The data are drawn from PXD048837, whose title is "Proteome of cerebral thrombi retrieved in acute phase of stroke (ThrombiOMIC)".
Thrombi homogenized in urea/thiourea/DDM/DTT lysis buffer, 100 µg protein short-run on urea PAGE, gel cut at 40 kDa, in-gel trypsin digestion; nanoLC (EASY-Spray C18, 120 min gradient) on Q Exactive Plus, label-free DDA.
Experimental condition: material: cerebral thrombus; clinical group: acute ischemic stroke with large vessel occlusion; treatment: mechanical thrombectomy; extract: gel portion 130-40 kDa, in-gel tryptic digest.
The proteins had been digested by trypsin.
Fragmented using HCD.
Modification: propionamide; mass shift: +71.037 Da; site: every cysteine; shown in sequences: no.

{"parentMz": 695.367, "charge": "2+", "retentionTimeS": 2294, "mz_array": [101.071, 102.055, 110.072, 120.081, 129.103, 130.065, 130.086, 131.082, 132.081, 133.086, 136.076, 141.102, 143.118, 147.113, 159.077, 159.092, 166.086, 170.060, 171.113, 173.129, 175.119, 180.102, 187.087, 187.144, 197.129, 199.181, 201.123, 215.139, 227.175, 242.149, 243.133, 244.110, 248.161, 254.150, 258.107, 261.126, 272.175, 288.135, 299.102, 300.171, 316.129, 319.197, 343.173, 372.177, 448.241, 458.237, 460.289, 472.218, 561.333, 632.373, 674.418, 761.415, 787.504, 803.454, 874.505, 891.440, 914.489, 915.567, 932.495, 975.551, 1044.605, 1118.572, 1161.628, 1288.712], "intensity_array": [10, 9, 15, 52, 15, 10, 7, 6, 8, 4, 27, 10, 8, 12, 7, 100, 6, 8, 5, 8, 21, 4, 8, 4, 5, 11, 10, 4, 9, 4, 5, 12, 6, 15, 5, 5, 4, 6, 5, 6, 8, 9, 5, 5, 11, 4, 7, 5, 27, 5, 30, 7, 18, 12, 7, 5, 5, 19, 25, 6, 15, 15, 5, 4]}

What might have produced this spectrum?
ASLWEELLEATK
Confidence: confident

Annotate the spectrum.
102.06 E immonium, 129.10 y1-H2O, 130.09 y1-NH3, 131.08 a2, 147.11 y1, 159.08 b2, 159.09 W immonium, 248.16 y2, 254.15 b3-H2O, 319.20 y3, 372.18 internal EEL, 448.24 y4, 458.24 b4, 674.42 y6, 803.45 y7, 914.49 y8-H2O, 932.50 y8, 1118.57 y9

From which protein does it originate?
Spectrin alpha chain, erythrocytic 1 (SPTA1, P02549), residues 666 to 677.

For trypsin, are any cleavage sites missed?
No missed cleavages.

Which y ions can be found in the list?
y1, y2, y3, y4, y6, y7, y8 and y9.